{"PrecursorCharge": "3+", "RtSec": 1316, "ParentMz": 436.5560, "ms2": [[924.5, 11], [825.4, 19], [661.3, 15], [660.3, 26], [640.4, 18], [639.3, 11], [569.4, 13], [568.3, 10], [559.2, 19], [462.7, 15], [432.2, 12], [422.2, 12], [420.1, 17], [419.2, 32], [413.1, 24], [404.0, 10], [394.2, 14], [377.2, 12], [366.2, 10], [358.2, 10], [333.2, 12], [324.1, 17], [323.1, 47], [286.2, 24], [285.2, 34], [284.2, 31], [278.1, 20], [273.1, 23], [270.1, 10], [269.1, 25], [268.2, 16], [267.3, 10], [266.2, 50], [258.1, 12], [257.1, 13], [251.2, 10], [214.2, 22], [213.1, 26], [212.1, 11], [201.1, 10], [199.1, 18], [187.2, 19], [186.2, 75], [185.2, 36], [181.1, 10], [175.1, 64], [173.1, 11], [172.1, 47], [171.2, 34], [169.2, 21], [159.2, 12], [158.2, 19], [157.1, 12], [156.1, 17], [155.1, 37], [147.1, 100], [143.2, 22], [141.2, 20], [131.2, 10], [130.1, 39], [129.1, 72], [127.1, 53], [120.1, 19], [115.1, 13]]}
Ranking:
1. GNNVVANAHFHK (high)
Modified residues: none | Formula: C57H86N20O16 | Error: -5.3 ppm | Backbone bonds with an ion: 7 of 11 | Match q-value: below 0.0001 | Protein: 60S ribosomal protein L13 (AB1Y20_017154, A0AB34IBJ8) | Protein positions: 4-15 | Measured neutral mass: 1306.646 Da
Annotated peaks: y1 at 147.1 | y2 at 284.2 | y4 at 568.3 | y5 at 639.3 | y6^2 at 377.2 | y8^2 at 462.7 | b2 at 172.1 | b6^2 at 278.1 | y1-18 at 129.1 | y2-18 at 266.2 | b2-17 at 155.1 | b3-18 at 268.2 | b3-17 or b6-18^2 at 269.1 | y7^2 or y3-18 at 413.1 | immonium F at 120.1

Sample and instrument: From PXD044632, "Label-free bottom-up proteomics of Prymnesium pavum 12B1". Origin (species): Prymnesium parvum. Recorded for this sample: strain: 12B1; material: lyophilized cell pellet; extract: tryptic peptides (urea/SDS lysate). The peptides result from digestion with trypsin. Instrument: Orbitrap Fusion; fragmentation: HCD. Fragment masses are of low resolution, good to about 0.5 m/z.